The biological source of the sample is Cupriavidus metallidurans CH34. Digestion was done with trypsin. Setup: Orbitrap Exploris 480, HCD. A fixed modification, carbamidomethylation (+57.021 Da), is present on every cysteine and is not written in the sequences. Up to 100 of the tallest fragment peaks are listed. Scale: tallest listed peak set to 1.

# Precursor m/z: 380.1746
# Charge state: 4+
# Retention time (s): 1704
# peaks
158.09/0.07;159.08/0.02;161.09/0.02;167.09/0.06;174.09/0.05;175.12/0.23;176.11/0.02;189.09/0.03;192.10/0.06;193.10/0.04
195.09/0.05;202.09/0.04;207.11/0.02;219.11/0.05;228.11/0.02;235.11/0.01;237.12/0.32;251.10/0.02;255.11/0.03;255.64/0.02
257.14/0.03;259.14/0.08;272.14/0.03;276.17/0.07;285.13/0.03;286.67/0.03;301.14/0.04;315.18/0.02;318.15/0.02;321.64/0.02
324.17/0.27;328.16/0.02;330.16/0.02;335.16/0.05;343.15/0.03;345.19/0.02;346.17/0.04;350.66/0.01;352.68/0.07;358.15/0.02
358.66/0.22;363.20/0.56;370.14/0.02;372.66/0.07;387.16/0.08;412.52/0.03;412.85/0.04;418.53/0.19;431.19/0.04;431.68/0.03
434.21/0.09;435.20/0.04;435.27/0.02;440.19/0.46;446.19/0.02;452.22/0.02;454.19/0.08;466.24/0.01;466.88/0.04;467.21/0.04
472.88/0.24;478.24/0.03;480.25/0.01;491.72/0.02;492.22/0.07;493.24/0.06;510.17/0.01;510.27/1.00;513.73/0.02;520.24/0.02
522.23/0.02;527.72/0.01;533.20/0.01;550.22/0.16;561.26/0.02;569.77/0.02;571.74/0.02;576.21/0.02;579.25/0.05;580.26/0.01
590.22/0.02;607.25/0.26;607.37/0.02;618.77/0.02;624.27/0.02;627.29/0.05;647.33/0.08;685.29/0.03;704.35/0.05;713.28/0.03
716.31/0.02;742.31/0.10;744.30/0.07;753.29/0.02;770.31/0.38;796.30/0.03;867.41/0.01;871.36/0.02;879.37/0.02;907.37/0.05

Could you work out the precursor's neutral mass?
1516.669 Da, from (m/z − 1.00728) × 4.

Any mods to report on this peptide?
No, none.

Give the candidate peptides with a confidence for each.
{"TYDRDYGHFSTR": "99%"}

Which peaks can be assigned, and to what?
y4 510.27
y3 363.20
a2 237.12
y5^2 324.17
y11^3 472.88
y1 175.12
y10^3 418.53
internal-YDRD 550.22
y7^2 434.21
y2-17 259.14
internal-DRD 387.16
y5 647.33
y6^2 352.68
y2 276.17
internal-RDYG 492.22
y1-17 158.09
internal-GH-28 167.09
y4-17 493.24
y10^2 627.29
internal-GH 195.09
y6 704.35
y3-17 346.17
internal-HF 285.13
internal-DR 272.14
internal-ST 189.09
internal-HF-28 257.14
b7 871.36
y4^2 255.64
y9-17^2 561.26
internal-YGH 358.15
y8^2 491.72
internal-FS-28 207.11
y3-18 345.19
internal-ST-28 161.09
y10-17^2 618.77
y9^2 569.77
internal-FS 235.11
y7 867.41

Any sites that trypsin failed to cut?
It contains 1, located after R4.

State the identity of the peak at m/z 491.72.
The signal at m/z 491.72 is annotated y8^2: the last 8 residues (DYGHFSTR), charge 2+.

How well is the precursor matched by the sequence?
With a calculated m/z of 380.1747, the error comes to -0.1 ppm.